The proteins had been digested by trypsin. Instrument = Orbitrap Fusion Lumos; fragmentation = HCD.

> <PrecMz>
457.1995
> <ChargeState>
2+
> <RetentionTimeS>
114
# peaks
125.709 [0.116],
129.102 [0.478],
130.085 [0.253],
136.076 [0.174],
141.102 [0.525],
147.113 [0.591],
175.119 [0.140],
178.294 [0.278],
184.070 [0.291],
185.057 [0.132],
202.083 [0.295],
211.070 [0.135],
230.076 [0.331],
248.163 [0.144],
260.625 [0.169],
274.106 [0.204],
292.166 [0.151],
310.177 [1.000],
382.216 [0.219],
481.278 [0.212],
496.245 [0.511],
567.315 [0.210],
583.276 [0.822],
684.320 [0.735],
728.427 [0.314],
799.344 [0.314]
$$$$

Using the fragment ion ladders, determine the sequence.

The precursor is at m/z 457.1995, its charge is 2+, and its neutral mass is 912.384 Da.

y series | from C-terminus | start H2O + H+ (19.018):
y1 147.113: +128.095 = K
y2 310.177: +163.064 = Y
y 496.245: +186.068 = possibly W, or A + D, or E + G
y 583.276: +87.031 = S
y 684.320: +101.044 = T
y 799.344: +115.024 = D
Going from the last y ion to the whole peptide (MH+): 114.05 = N

Result: NDTS[186.068]YK, incomplete where a mass is shown.

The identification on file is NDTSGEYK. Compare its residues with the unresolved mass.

Gap 186.068 -> GE (186.064)
The peptide's calculated mass is 912.382 Da.

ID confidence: 0.99
Peak identities:
ion	m/z
y2	310.177
y5	583.276
y6	684.320
y1	147.113
y4	496.245
y1-H2O	129.102
b2	230.076
y7	799.344
a2	202.083
y1-NH3	130.085
immonium Y	136.076
y2-H2O	292.166